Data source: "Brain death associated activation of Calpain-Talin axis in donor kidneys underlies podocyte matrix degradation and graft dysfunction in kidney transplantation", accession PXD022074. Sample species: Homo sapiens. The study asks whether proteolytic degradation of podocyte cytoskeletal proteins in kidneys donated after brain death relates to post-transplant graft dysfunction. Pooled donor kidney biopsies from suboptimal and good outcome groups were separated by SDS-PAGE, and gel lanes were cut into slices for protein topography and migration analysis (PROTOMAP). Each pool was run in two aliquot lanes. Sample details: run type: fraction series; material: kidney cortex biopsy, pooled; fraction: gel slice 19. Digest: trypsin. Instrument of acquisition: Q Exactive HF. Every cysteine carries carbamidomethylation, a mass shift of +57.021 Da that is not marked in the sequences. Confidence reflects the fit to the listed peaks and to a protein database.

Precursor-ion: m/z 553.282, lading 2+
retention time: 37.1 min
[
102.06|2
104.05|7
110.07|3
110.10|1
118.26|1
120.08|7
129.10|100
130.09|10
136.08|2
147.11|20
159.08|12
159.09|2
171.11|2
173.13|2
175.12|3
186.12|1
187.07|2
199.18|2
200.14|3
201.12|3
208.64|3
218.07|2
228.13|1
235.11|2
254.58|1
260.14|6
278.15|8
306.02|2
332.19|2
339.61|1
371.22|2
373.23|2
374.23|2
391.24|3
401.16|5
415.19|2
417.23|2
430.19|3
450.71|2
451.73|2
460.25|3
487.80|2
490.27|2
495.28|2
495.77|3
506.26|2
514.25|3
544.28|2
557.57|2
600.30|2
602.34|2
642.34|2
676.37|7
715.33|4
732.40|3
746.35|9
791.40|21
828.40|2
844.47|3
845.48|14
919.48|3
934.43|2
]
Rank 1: DAKDAVDLMK - 99%
Calculated monoisotopic mass: 1104.5485 Da | Share of listed intensity explained: 69% | Bonds covered: 8 of 9 | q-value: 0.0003 | Observed mass: 1104.549 Da
Fragment annotation: 104.05 Imm-M, 129.10 y1-H2O, 130.09 y1-NH3, 147.11 y1, 159.08 a2, 187.07 b2, 260.14 y2-H2O, 278.15 y2, 373.23 y3-H2O, 391.24 y3, 401.16 DAVD internal, 430.19 b4, 451.73 y8-NH3(2+), 460.25 y8(2+), 495.77 y9(2+), 506.26 y4, 544.28 precursor-H2O(2+), 600.30 b6, 676.37 y6, 715.33 b7, 791.40 y7, 828.40 b8, 919.48 y8